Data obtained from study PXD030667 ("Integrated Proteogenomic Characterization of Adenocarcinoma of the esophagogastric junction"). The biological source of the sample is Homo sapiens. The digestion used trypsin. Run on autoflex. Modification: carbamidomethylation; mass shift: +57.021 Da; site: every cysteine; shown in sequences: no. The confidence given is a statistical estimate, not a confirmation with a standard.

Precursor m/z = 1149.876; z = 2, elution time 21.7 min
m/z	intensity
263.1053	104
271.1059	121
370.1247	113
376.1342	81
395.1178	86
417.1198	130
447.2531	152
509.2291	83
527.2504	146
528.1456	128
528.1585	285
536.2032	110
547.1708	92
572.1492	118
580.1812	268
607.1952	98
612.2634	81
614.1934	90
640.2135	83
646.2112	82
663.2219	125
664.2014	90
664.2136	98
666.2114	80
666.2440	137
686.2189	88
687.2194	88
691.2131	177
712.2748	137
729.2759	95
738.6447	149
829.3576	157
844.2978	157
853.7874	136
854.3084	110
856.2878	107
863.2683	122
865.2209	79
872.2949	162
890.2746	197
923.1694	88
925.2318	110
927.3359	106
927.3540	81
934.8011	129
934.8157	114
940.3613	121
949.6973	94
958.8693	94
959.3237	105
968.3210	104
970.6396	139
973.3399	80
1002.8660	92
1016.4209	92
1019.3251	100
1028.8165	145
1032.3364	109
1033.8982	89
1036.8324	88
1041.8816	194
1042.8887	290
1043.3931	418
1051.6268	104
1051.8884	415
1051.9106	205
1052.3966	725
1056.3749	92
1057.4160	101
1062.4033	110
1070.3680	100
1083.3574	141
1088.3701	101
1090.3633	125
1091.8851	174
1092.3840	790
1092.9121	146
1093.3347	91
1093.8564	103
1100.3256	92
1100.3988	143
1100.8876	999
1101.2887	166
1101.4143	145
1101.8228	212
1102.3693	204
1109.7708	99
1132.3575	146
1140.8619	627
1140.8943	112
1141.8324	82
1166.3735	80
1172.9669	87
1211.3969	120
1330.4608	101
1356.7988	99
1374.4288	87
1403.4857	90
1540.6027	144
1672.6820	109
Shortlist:
  EGEDDYYTDGEES[+79.9663]S[+79.9663]DDGKK, probability 99%
Elemental formula: C86H125N21O49P2 | Theoretical neutral mass: 2297.7410 Da | Protein match: Cilia- and flagella-associated protein 97 (CFAP97, Q9P2B7) | Protein positions: 126-144 | Species: Homo sapiens
Peaks accounted for: 447.2531 y4, 729.2759 y6, 1211.3969 y10, 934.8157 y15^2, 872.2949 b7, 973.3399 b8, 1088.3701 b9, 1403.4857 b12, 927.3540 y8-98, 1056.3749 y9-98, 528.1585 b5-18, 691.2131 b6-18, 1070.3680 b9-18, 844.2978 a7, 1100.8876 precursor-98^2, 1140.8619 precursor-18^2